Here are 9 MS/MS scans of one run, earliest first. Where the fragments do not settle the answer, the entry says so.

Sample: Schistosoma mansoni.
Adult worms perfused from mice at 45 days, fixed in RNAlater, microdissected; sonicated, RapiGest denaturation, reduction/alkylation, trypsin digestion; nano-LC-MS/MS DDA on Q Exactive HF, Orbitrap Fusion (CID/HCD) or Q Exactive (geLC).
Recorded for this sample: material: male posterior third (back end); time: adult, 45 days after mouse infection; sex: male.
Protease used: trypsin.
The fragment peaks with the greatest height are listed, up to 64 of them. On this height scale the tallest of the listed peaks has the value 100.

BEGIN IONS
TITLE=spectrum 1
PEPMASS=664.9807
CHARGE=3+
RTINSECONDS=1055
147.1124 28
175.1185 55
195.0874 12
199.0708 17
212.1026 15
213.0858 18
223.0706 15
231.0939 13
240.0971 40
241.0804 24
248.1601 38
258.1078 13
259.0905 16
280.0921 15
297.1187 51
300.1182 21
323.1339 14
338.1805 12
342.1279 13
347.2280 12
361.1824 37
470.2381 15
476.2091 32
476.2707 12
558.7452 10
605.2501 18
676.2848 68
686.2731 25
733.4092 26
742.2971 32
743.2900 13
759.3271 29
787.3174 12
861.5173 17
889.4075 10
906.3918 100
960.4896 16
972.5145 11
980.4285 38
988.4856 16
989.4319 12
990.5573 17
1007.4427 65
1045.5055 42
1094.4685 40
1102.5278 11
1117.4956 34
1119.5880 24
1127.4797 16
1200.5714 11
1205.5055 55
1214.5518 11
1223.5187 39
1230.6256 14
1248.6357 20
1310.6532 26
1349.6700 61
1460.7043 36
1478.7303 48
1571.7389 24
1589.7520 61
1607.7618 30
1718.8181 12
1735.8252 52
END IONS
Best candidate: EQGAQETEEEKKEEVTK picked at isotope +1
Posterior probability: 45%
Other contenders: EQGAQ(deam)ETEEEKKEEVTK (40%); something unlisted (15%)
Measured neutral mass: 1991.920 Da (M+1 peak)
Ions assigned (best match):
y1: 147.1124
b2-H2O: 240.0971
b2-NH3: 241.0804
y2: 248.1601
b2: 258.1078
b3-H2O: 297.1187
y3: 347.2280
y4: 476.2707
y6: 733.4092
y9: 1119.5880
y10-H2O: 1230.6256
y10: 1248.6357
y11: 1349.6700
y12-H2O: 1460.7043
y12: 1478.7303
y13-NH3: 1589.7520

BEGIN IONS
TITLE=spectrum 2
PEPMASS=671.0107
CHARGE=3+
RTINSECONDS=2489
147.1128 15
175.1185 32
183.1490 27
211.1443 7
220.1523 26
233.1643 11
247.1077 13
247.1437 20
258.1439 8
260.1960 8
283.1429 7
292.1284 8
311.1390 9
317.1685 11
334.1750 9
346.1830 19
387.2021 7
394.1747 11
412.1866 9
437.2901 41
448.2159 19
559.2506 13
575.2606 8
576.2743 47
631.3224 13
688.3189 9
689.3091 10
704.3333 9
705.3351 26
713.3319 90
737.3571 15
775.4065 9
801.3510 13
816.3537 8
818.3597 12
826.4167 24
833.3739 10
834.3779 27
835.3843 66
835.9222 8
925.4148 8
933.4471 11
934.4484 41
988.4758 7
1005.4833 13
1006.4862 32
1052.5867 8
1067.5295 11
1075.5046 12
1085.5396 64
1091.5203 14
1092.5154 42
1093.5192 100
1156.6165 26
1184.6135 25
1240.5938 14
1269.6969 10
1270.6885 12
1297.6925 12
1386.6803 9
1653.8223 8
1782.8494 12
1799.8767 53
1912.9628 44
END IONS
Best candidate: PIEQRPYSNVIHQSGER picked at isotope +1
Posterior probability: 99%
Other contenders: nothing close
Source protein: Dynein light chain (G4LUC6); Measured neutral mass: 2010.010 Da (M+1 peak)
Ions assigned:
y1: 175.1185
a2: 183.1490
b2: 211.1443
y4: 448.2159
y5-NH3: 559.2506
y5: 576.2743
y6: 713.3319
y7: 826.4167
y14++: 835.9222
b9-H2O: 1067.5295
b9: 1085.5396
a10: 1156.6165
b10: 1184.6135
a11: 1269.6969
b11: 1297.6925
y12: 1386.6803
y14-NH3: 1653.8223
y15-NH3: 1782.8494
y15: 1799.8767
y16: 1912.9628

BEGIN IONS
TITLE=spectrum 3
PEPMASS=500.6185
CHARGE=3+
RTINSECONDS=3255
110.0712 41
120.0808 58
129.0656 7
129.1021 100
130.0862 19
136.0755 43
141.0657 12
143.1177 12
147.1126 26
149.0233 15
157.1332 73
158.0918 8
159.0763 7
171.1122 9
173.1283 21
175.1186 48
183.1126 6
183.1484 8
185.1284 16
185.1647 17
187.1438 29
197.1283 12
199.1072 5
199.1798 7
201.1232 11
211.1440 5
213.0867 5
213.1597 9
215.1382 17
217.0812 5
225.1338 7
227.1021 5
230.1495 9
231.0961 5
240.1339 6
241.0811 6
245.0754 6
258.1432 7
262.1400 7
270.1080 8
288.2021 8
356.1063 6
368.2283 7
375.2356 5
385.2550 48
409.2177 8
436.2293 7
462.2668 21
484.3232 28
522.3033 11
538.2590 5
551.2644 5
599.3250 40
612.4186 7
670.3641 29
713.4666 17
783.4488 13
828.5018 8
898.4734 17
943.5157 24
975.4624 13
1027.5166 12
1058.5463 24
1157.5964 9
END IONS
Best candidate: KTLVDN(deam)DTKVPLR
Posterior probability: 98%
Other contenders: nothing close
Mass error: -1.2 ppm; Source protein: NADH-cytochrome b5 reductase (G4LXR9); Measured neutral mass: 1498.834 Da
Ions assigned:
y1-NH3: 158.0918
y1: 175.1186
b2: 230.1495
y2: 288.2021
y3-NH3: 368.2283
y3: 385.2550
y4: 484.3232
y5: 612.4186
y6: 713.4666
y8: 943.5157
y9: 1058.5463

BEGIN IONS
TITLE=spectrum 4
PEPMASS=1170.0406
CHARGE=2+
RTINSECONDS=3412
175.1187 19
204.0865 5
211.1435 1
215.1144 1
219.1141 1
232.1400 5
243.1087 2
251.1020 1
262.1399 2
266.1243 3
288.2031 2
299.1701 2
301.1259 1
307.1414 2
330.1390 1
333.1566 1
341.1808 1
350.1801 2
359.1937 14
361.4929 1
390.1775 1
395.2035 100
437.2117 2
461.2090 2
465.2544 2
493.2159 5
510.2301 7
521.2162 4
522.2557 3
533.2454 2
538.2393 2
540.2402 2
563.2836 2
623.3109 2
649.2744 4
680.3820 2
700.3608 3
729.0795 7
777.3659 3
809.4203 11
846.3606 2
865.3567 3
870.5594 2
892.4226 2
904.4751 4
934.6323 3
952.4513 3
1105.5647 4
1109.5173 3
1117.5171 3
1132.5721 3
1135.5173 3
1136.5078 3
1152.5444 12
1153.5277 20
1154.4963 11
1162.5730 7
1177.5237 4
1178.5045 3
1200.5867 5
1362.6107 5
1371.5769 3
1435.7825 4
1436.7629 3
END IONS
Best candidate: GYYHQTNPSQPIQSTNYPDK picked at isotope +1
Posterior probability: 90%
Other contenders: nothing close
Source protein: Calponin-homology (CH) domain-containing protein (A0A3Q0KLK5); Measured neutral mass: 2338.067 Da (M+1 peak)
Ions assigned:
y2: 262.1399
y3-H2O: 341.1808
y3: 359.1937
b4: 521.2162
y4: 522.2557
b5: 649.2744
b7-H2O: 846.3606
y8: 952.4513
y10: 1162.5730

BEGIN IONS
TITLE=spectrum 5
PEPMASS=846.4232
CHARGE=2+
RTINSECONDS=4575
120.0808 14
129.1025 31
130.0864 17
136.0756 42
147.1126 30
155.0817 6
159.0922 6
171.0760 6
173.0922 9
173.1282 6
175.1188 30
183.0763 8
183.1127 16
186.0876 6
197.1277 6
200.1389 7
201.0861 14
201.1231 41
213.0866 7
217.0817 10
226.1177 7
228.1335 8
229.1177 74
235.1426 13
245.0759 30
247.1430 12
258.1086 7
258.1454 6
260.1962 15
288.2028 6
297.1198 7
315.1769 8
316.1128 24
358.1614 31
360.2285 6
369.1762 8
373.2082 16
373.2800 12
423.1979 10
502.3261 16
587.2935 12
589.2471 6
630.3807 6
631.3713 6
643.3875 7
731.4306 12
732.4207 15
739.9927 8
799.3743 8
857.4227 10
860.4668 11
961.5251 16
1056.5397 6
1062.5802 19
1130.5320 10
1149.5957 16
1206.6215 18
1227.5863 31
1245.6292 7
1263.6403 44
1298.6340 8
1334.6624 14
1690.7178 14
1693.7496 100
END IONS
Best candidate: LDEAGGSTTQ(deam)TQELLK
Posterior probability: 75%
Other contenders: LDEAGGSTTQTQ(deam)ELLK (20%)
Measured neutral mass: 1690.832 Da
Ions assigned (best match):
y1-H2O: 129.1025
y1-NH3: 130.0864
y1: 147.1126
int. AGG: 186.0876
a2: 201.1231
b2: 229.1177
int. EAG: 258.1086
y2: 260.1962
int. DEA: 316.1128
b3: 358.1614
y3: 373.2800
y4: 502.3261
y5: 630.3807
y6: 731.4306
y7: 860.4668
y8: 961.5251
y9: 1062.5802
y10: 1149.5957
y11: 1206.6215
y12-H2O: 1245.6292
y12: 1263.6403
y13: 1334.6624

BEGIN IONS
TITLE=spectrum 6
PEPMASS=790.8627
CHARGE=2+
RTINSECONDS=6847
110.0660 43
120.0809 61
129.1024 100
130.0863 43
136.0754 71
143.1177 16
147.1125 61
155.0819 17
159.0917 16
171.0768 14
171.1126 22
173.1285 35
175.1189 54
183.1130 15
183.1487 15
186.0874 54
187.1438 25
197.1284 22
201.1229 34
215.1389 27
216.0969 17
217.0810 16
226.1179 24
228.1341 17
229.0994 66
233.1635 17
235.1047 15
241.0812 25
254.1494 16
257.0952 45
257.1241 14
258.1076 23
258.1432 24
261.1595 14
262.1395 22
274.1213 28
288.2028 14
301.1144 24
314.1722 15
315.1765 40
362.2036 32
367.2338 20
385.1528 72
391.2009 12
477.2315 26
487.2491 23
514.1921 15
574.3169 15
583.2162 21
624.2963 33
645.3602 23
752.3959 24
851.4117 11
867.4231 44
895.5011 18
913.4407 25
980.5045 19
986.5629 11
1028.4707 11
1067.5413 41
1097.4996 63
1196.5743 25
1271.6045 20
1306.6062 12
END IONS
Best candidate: C(pyrocam)LQESIDKFDSQK
Posterior probability: 75%
Other contenders: something unlisted (25%)
Measured neutral mass: 1579.711 Da
Ions assigned:
imm. F: 120.0809
y1-H2O: 129.1024
y1-NH3: 130.0863
y1: 147.1125
a2: 229.0994
b2: 257.0952
y2-NH3: 258.1432
y3: 362.2036
b3: 385.1528
y4: 477.2315
b4: 514.1921
b5-H2O: 583.2162
y5: 624.2963
y6: 752.3959
y7: 867.4231
y8: 980.5045
y9: 1067.5413
y10: 1196.5743
y11-H2O: 1306.6062

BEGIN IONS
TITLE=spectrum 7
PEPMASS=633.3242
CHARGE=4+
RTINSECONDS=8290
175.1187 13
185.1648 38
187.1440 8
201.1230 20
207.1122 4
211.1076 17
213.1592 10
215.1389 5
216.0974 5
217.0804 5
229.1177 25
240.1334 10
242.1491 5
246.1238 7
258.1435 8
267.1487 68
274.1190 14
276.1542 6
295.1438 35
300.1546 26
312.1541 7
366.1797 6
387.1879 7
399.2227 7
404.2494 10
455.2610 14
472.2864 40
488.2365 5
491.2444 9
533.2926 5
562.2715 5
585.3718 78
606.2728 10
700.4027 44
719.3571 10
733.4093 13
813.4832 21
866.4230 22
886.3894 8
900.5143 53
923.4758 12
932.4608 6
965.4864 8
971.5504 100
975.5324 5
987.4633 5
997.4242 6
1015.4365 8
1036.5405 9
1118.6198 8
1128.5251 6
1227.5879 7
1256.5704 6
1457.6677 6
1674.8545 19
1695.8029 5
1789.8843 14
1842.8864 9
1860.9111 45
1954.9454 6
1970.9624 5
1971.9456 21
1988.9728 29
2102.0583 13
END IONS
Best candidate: LVN(deam)TLQADADRLEDELVTEKEK
Posterior probability: 35%
Other contenders: something unlisted (65%)
Measured neutral mass: 2529.268 Da
Ions assigned:
a2: 185.1648
b2: 213.1592
y2-H2O: 258.1435
y4++: 267.1487
y2: 276.1542
int. EKE: 387.1879
y3: 404.2494
int. TEKE: 488.2365
y4: 533.2926
y6: 733.4093
y8: 975.5324
y14: 1674.8545
y15: 1789.8843
y16-H2O: 1842.8864
y16: 1860.9111
y17-H2O: 1970.9624
y17-NH3: 1971.9456
y17: 1988.9728
y18: 2102.0583

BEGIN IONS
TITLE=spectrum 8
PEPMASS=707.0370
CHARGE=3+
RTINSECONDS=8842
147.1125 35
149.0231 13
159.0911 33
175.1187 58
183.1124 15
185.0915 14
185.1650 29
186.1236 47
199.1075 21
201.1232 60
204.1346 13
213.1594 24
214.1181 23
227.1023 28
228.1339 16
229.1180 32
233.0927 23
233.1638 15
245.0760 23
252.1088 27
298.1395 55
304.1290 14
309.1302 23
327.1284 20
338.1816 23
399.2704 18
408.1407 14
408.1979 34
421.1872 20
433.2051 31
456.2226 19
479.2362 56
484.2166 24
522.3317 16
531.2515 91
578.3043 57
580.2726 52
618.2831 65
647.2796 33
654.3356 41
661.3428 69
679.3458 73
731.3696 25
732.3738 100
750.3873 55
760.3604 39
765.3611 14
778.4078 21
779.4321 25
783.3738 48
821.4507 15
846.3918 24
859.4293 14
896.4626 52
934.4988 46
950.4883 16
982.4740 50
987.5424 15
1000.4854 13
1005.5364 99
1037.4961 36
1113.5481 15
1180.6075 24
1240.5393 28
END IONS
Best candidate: NHGVAVTAYSIPEAWYLVK picked at isotope +1
Posterior probability: 99%
Other contenders: nothing close
Measured neutral mass: 2118.089 Da (M+1 peak)
Ions assigned:
y1: 147.1125
imm. W: 159.0911
int. GVA: 228.1339
b2: 252.1088
int. PEA: 298.1395
b3: 309.1302
b4: 408.1979
int. AWY: 421.1872
b5: 479.2362
int. PEAW: 484.2166
y4: 522.3317
b6: 578.3043
int. PEAWY: 647.2796
b7-H2O: 661.3428
b7: 679.3458
b8-H2O: 732.3738
b8: 750.3873
int. PEAWYL: 760.3604
b10-H2O: 982.4740
b10: 1000.4854
y8: 1005.5364

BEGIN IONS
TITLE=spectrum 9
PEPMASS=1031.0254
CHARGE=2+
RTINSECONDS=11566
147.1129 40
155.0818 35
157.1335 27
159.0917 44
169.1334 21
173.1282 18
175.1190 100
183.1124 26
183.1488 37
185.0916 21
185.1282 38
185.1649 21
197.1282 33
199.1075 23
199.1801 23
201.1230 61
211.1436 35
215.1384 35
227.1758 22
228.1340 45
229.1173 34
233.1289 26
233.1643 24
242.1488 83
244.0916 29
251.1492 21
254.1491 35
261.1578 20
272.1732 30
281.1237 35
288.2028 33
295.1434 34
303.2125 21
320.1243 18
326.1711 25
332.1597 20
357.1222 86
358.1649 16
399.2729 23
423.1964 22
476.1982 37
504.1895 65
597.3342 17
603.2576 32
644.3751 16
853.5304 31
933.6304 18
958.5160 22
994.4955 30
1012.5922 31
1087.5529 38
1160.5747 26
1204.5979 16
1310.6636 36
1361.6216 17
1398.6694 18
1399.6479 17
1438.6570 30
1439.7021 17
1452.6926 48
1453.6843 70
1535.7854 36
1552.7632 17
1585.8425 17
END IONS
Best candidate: QIIPGVSYDEQ(deam)SVLENIR
Posterior probability: 40%
Other contenders: QIIPGVSYDEQSVLEN(deam)IR (5%); something unlisted (55%)
Measured neutral mass: 2060.036 Da
Ions assigned (best match):
y1: 175.1190
b2: 242.1488
y2: 288.2028
y5: 644.3751
y12: 1453.6843
y13: 1552.7632